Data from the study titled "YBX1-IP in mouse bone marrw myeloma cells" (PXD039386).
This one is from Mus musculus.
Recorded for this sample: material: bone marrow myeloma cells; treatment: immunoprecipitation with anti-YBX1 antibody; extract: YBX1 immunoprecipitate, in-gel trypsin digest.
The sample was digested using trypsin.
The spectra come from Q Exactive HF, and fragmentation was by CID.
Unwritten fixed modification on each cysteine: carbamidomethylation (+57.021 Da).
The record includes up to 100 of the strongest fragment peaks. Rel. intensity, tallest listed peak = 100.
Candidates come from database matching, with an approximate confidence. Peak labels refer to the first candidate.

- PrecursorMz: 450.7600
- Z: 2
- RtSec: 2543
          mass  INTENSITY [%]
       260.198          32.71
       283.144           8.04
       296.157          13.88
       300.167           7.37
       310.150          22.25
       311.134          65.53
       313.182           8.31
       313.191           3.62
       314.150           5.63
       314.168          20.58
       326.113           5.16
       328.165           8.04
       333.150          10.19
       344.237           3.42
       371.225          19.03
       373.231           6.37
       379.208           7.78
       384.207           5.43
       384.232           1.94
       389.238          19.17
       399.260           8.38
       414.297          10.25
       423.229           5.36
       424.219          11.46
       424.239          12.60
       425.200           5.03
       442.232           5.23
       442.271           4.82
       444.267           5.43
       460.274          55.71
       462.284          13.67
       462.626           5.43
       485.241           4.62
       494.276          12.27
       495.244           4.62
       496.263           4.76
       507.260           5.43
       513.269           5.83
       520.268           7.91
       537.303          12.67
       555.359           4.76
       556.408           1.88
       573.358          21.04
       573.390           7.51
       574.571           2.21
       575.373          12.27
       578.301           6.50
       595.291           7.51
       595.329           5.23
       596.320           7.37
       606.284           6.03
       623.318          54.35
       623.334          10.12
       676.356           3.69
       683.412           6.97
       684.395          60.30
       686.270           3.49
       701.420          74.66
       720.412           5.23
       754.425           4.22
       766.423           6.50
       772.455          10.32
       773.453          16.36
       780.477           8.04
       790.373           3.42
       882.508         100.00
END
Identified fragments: {"701.420": "y6", "311.134": "b3-17", "684.395": "y6-17", "460.274": "y4", "623.318": "b6-18", "260.198": "y2", "310.150": "b3-18", "573.358": "y5", "314.168": "internal IAE", "389.238": "y3", "371.225": "y3-18", "494.276": "b5-18", "424.219": "b4-17", "772.455": "y7", "328.165": "b3", "300.167": "a3", "683.412": "y6-18", "423.229": "b4-18", "442.232": "internal QIAE", "442.271": "y4-18", "555.359": "y5-18"}
Match: QAQIAELK
Match confidence: very high
Mods: none; Molecular formula: C39H69N11O13; Calculated monoisotopic mass: 899.5076 Da; Mass error: -2.4 ppm; Neutral mass: 899.505 Da; Specificity: one end was not made by the enzyme